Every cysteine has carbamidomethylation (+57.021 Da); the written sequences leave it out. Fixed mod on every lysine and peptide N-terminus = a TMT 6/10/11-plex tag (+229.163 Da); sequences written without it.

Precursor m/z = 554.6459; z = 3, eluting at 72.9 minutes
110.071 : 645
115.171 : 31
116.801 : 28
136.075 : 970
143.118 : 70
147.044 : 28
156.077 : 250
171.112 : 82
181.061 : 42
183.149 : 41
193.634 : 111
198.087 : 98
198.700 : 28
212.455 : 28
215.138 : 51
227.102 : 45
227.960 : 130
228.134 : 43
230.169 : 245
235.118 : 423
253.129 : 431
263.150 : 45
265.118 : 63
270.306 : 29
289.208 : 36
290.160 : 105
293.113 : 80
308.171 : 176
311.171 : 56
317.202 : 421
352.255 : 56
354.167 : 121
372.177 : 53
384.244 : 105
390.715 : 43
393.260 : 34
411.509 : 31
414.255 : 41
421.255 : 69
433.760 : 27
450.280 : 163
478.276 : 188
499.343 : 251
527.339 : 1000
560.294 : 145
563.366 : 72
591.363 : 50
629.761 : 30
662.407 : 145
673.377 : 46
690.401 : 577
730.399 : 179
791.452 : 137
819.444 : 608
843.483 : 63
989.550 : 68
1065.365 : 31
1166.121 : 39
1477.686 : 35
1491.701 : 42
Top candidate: SPIYELGLGLHPH, 99%
Modified residues: only the fixed ones | Molecular formula: C75[13C]4H121N18[15N]O20 | Precursor error: +1.1 ppm | Explained intensity: 79% | Bonds covered: 10 of 12 | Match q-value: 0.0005 | Species: Drosophila melanogaster | Peptide ends: one end was not made by the enzyme | Stretches of unproven order: G9-H11
Ion assignments:
imm(H) 110.071
imm(Y) 136.075
internal LG-CO 143.118
y1 156.077
internal LG 171.112
internal GLG 228.134
whole tag 230.169
y2-H2O 235.118
y2 253.129
internal YE-CO 265.118
a1 289.208
internal YE 293.113
internal GLH 308.171
b1 317.202
y3-H2O 372.177
b2 414.255
internal LGLH 421.255
a3 499.343
b3 527.339
y5 560.294
a4 662.407
y6 673.377
b4 690.401
y7 730.399
a5 791.452
b5 819.444
y8 843.483
b7 989.550

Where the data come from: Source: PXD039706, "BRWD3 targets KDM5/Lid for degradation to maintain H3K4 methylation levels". The biological source of the sample is Drosophila melanogaster. Conditions of this sample: material: embryos; time: 18-24 h after egg laying; extract: anti-HA immunoprecipitation; mixed conditions: BRWD3-HA IP and Oregon-R control IP, 3 replicates each. Enzyme used for proteolysis: trypsin. Mass spectrometer Orbitrap Fusion, fragmentation HCD.